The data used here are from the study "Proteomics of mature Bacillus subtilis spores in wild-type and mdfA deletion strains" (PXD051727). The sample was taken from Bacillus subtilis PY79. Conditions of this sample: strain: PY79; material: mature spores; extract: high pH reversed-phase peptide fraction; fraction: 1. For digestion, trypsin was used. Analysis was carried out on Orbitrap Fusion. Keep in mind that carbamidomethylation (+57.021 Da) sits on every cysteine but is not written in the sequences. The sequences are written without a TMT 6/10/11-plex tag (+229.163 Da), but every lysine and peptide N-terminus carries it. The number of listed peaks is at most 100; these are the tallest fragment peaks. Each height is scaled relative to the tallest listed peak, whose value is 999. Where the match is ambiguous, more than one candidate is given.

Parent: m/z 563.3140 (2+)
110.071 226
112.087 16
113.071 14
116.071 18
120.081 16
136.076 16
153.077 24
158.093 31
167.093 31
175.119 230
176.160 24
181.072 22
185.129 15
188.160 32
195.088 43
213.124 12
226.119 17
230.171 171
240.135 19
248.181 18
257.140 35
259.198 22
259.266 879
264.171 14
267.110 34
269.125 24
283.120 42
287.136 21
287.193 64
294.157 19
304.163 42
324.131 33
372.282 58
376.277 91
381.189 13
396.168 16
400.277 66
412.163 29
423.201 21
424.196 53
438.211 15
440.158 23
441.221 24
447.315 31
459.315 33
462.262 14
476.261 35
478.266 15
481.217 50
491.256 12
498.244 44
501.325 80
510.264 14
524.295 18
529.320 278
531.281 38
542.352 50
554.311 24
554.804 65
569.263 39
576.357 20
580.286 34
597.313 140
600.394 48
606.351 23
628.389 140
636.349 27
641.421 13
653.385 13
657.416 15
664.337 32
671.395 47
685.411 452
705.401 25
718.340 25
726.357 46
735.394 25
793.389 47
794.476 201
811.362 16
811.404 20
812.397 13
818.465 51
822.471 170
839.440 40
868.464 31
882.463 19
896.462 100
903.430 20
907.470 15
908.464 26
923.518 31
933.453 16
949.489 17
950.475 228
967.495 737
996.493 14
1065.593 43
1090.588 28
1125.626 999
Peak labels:
175.119  y1 +R
304.163  y2 +E
441.221  y3 +H
498.244  y4 +G
597.313  y5 +V
726.357  y6 +E
839.440  y7 +L
287.193  b1 +G
400.277  b2 +L
529.320  b3 +E
628.389  b4 +V
685.411  b5 +G
822.471  b6 +H
476.261  b7(2+) +E
158.093  y1-NH3
287.136  y2-NH3
424.196  y3-NH3
481.217  y4-NH3
580.286  y5-NH3
259.198  a1
372.282  a2
501.325  a3
600.394  a4
657.416  a5
794.476  a6
554.311  parent-H2O(2+)
554.804  parent-NH3(2+)
1125.626  parent
294.157  int. VGH
324.131  int. GHE
423.201  int. EVGH
110.071  H immonium
112.087  R-NH3 immonium
230.171  tag ion
ID: GLEVGHER
Assignment confidence: confident
Modified residues: only the fixed ones; Theoretical neutral mass: 1124.6141 Da; Precursor error: -0.6 ppm; Share of listed intensity explained: 53%; Cleavages seen: 7 of 7; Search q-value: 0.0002; Protein match: Uncharacterized zinc protease YmxG (ymxG, Q04805); Taxon: Bacillus subtilis